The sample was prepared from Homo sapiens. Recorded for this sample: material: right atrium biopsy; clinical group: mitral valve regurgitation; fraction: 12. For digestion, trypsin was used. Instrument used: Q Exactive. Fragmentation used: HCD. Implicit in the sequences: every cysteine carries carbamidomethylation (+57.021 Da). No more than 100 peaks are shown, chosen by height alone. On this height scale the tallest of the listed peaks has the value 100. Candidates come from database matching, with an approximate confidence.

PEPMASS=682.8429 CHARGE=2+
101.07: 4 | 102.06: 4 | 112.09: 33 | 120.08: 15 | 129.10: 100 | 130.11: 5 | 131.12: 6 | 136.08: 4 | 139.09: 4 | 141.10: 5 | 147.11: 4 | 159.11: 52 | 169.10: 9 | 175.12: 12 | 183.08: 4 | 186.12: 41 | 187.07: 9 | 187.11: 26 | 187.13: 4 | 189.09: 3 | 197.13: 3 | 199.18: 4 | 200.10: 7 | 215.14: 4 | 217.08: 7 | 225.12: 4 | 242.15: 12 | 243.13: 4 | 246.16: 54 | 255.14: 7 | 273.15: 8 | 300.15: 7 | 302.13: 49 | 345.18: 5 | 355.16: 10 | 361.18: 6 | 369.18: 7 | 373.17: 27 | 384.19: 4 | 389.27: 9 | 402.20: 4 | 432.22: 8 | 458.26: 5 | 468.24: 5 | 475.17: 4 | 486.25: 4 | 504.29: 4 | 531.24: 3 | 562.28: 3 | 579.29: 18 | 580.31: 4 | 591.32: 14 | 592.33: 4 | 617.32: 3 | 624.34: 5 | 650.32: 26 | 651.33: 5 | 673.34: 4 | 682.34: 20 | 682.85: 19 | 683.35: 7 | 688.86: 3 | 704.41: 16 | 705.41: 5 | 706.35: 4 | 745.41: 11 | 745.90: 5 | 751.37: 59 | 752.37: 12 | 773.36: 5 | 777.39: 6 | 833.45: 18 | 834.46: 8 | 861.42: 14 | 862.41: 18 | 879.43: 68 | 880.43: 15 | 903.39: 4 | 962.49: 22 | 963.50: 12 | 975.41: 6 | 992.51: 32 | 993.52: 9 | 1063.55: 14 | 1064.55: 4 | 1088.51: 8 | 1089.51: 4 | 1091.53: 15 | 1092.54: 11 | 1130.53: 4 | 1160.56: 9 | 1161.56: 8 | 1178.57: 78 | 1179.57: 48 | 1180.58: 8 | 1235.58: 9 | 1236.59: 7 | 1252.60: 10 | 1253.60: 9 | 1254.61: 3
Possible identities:
1) SVDALQTAFADAR (0.99)
Mods: none; Chemical formula: C58H93N17O21; Mass error: -1.4 ppm; Intensity explained: 61%; Backbone bonds with an ion: 11 of 12; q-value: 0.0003; Precursor neutral mass: 1363.671 Da
Peak labels: {"101.07": "immonium Q", "112.09": "immonium R-NH3", "120.08": "immonium F", "159.11": "a2", "169.10": "b2-H2O", "175.12": "y1", "187.07": "internal DA", "187.11": "b2", "242.15": "internal LQ", "246.16": "y2", "300.15": "internal DAL", "302.13": "b3", "345.18": "a4", "355.16": "b4-H2O", "361.18": "y3", "373.17": "b4", "432.22": "y4", "458.26": "a5", "468.24": "b5-H2O", "486.25": "b5", "579.29": "y5", "650.32": "y6", "651.33": "y6 13C", "682.85": "parent²⁺", "683.35": "parent²⁺ 13C", "751.37": "y7", "752.37": "y7 13C", "861.42": "y8-H2O", "862.41": "y8-NH3", "879.43": "y8", "880.43": "y8 13C", "992.51": "y9", "993.52": "y9 13C", "1063.55": "y10", "1064.55": "y10 13C", "1160.56": "y11-H2O", "1161.56": "y11-H2O 13C", "1178.57": "y11", "1179.57": "y11 13C", "1180.58": "y11 13C2"}